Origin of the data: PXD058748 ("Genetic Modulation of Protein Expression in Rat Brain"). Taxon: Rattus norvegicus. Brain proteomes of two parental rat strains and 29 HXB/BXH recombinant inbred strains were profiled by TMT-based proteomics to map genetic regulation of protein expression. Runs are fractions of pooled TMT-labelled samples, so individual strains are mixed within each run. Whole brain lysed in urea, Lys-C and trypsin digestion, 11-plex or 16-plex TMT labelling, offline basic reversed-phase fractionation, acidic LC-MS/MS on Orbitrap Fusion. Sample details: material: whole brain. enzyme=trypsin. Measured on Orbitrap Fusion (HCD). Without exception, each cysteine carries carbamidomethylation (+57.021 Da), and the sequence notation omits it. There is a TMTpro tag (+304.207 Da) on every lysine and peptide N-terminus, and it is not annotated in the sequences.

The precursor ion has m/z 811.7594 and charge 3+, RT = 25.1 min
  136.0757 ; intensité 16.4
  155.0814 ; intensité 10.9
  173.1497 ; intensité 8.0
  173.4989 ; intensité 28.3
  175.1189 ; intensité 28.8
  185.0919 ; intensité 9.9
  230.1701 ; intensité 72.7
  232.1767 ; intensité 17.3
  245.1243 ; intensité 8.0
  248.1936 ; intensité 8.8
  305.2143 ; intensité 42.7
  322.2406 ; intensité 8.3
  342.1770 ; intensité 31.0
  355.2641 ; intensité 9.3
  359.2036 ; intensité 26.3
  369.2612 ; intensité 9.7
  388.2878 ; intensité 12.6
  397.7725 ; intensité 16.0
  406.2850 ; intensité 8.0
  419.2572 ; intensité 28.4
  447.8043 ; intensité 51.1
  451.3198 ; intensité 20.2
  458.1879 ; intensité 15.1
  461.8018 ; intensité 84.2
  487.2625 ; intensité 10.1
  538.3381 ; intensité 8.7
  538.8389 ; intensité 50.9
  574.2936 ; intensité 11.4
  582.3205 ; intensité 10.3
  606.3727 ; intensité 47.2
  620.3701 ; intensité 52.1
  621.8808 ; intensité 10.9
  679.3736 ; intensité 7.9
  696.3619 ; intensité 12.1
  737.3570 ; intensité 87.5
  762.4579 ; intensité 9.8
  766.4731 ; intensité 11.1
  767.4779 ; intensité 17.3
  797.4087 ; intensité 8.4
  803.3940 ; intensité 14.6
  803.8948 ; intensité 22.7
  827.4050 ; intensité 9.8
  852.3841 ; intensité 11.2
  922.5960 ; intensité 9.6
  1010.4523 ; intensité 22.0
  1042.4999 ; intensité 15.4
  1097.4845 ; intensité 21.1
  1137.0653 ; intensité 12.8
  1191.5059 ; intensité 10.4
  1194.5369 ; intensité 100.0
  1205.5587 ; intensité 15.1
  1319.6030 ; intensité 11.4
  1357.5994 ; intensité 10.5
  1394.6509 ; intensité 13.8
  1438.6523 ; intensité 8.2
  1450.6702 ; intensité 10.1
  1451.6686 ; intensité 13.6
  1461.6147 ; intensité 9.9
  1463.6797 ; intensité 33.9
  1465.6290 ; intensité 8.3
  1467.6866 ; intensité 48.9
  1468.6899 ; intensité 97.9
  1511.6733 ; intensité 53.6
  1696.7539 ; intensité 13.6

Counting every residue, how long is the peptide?
Residues: 17.

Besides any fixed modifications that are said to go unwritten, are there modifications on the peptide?
No modifications to list.

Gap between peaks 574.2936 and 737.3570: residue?
Difference 163.0634, in line with tyrosine (Y) (residue mass 163.0633).

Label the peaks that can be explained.
y_1 (175.1189), y_3 (359.2036), y_4 (487.2625), y_5 (574.2936), y_6 (737.3570), y_7 (852.3841), y_9 (1010.4523), y_10 (1097.4845), y_11 (1194.5369), y_12 (1357.5994), y_14 (1511.6733), y_16 (1696.7539), b_1²⁺ (369.2612), b_2²⁺ (397.7725), b_3 (922.5960), b_3²⁺ (461.8018), b_5²⁺ (538.8389), b_6²⁺ (620.3701), y_2-NH3 (245.1243), y_3-NH3 (342.1770), internal PG (155.0814), internal PS (185.0919), internal PSSAD (458.1879), Imm-Y (136.0757), intact tag (305.2143)

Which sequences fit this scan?
KGQPGYPSSADYSQPSR (prob. 99%)

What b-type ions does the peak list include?
b1, b2, b3, b5 and b6.